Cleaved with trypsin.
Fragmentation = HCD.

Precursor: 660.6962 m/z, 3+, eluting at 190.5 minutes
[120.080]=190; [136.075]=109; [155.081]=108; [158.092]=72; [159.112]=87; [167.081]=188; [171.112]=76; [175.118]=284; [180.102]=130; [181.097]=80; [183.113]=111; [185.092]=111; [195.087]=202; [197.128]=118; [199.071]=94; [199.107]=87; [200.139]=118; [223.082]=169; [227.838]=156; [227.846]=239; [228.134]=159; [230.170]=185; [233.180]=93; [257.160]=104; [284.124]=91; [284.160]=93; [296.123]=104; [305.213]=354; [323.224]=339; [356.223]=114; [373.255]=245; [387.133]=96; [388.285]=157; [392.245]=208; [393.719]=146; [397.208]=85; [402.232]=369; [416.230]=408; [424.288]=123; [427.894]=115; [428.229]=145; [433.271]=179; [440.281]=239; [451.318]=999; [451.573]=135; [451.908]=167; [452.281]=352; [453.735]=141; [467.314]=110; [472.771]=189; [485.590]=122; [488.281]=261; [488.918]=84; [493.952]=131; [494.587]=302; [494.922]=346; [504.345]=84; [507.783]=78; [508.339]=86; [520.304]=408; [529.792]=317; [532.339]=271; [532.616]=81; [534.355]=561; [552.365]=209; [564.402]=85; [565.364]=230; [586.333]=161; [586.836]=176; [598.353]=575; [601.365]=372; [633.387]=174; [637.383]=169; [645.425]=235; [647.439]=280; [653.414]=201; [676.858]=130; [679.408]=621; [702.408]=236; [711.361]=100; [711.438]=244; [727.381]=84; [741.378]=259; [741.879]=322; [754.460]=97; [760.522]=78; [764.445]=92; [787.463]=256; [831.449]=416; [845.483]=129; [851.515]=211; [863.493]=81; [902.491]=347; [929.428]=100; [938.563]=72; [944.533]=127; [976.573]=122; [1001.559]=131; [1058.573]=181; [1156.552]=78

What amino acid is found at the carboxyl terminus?
K (lysine).

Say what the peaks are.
{"y1 +K(tmtpro)": 451.318, "y2 +M(ox)": 598.353, "y3 +L": 711.438, "y3^2": 356.223, "y5 +NL": 938.563, "b1 +(tmtpro)-S": 392.245, "b2 +Q": 520.304, "b3 +I": 633.387, "b5 +S(ph)E": 929.428, "b7 +LN": 1156.552, "y2-CH4SO": 534.355, "y3-CH4SO": 647.439, "y4-CH4SO": 760.522, "b4-H3PO4": 702.408, "b5-H3PO4": 831.449, "b6-H3PO4": 944.533, "b7-H3PO4": 1058.573, "cleaved tag": 305.213}

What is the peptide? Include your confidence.
(tmtpro)-SQIS(ph)ELNLLM(ox)K(tmtpro)
Estimated probability: 99%

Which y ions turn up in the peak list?
y1, y2, y3 and y5.